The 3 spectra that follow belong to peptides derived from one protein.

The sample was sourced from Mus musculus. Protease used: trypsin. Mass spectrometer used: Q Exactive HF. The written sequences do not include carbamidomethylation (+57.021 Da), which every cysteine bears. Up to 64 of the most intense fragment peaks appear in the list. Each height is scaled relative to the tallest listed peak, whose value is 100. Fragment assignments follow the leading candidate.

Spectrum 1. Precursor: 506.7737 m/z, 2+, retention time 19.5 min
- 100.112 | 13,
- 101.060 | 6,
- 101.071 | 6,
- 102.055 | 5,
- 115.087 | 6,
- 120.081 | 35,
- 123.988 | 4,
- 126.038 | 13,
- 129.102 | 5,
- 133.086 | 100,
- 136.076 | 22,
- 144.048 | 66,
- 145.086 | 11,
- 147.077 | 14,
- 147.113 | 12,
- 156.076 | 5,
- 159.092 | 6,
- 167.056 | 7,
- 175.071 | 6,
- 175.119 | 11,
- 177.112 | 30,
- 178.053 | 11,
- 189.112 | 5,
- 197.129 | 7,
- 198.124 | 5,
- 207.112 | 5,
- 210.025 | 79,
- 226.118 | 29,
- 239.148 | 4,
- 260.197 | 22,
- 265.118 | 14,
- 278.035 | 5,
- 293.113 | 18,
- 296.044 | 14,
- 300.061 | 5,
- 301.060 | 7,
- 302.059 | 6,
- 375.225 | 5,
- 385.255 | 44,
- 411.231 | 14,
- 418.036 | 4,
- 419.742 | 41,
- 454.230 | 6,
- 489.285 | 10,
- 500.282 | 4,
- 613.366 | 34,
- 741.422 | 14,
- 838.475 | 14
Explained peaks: y1+ = 175.119 | y3+ = 385.255 | y4+ = 500.282 | y5+ = 613.366 | y6+ = 741.422 | y7+ = 838.475 | y7++ = 419.742 | b2+ = 175.071 | y7-NH3++ = 411.231 | a2+ = 147.077 | int(PQLD) = 454.230 | Q immonium = 101.071
Shortlist:
#1 SSPQLDPLR [99%]

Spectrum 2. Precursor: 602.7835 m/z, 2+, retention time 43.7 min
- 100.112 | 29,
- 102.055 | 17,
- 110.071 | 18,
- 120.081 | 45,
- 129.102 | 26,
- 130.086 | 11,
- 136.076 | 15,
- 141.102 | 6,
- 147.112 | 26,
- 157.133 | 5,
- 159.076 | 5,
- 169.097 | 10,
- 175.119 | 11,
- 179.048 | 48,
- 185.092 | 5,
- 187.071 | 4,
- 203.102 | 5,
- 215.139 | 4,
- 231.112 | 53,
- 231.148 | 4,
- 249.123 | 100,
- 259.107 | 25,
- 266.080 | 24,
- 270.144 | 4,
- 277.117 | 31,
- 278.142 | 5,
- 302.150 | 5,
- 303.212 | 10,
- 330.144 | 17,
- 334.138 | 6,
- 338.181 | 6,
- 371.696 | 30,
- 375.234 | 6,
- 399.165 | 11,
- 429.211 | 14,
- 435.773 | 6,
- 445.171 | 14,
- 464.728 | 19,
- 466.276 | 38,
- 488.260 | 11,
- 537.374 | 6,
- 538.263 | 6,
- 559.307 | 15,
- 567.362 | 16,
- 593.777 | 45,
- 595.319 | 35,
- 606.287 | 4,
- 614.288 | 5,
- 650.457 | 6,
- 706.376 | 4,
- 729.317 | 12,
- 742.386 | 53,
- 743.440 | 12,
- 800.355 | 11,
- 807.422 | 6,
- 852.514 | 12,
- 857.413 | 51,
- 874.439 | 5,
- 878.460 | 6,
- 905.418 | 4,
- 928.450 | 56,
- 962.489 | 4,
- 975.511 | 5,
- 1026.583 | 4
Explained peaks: y1+ = 147.112 | y2+ = 303.212 | y3+ = 466.276 | y4+ = 595.319 | y5+ = 742.386 | y5++ = 371.696 | y6+ = 857.413 | y6++ = 429.211 | y7+ = 928.450 | y7++ = 464.728 | y8++ = 538.263 | b2+ = 277.117 | y1-H2O+ = 129.102 | y1-NH3+ = 130.086 | b2-H2O+ = 259.107 | b3-H2O+ = 330.144 | b4-H2O+ = 445.171 | a1+ = 102.055 | a2+ = 249.123 | prec-H2O++ = 593.777 | int(AD-CO) = 159.076 | int(AD) = 187.071 | int(FAD) = 334.138 | F immonium = 120.081 | Y immonium = 136.076
Shortlist:
#1 EFADFEYRK [99%]

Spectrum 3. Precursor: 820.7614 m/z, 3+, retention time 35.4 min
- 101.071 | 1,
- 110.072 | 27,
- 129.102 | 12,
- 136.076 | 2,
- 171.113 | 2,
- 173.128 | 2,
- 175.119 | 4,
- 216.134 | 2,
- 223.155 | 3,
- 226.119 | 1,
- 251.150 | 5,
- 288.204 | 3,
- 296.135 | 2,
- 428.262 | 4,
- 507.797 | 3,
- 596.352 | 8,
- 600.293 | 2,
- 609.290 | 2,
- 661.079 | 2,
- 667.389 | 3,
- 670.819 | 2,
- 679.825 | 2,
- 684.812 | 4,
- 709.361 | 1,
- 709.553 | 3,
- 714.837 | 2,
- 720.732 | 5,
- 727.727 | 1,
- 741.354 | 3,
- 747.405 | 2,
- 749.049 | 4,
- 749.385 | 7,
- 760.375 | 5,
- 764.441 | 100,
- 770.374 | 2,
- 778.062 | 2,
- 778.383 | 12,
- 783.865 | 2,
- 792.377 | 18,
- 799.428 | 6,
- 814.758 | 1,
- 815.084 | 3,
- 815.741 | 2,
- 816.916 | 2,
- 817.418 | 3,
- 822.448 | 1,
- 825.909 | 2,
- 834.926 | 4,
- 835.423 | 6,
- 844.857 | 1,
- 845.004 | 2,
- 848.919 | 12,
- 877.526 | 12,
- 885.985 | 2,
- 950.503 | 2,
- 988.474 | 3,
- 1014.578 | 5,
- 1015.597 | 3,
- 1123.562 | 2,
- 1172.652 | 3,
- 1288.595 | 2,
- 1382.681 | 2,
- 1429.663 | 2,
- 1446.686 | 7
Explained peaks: y1+ = 175.119 | y4+ = 428.262 | y6+ = 596.352 | y7+ = 667.389 | y8+ = 764.441 | y9+ = 877.526 | y10+ = 1014.578 | y10++ = 507.797 | y12+ = 1172.652 | y18++ = 885.985 | y19++ = 950.503 | y22+++ = 749.049 | y23+++ = 778.062 | b2+ = 216.134 | b9+ = 988.474 | b11++ = 609.290 | b14+ = 1446.686 | b15++ = 792.377 | b16++ = 848.919 | b11-H2O++ = 600.293 | b14-CH4SO+ = 1382.681 | b14-NH3+ = 1429.663 | b14-H2O++ = 714.837 | b15-NH3++ = 783.865 | prec-CH4SO+++ = 799.428 | prec-H2O+++ = 814.758 | prec-NH3+++ = 815.084 | int(AV) = 171.113 | int(HL-CO) = 223.155 | int(HL) = 251.150 | int(SAH) = 296.135 | Q immonium = 101.071 | H immonium = 110.072 | y22+++ 13C = 749.385
Shortlist:
#1 KSPTM(ox)EQAVQTASAHLPAPAPVGR [99%]

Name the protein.
Protein LSM14 homolog A (Lsm14a, Q8K2F8).

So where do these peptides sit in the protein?
SSPQLDPLR (182-190), KSPTMEQAVQTASAHLPAPAPVGR (191-214), EFADFEYRK (448-456).

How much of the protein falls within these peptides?
Sequence coverage: 42/462 residues, 9%.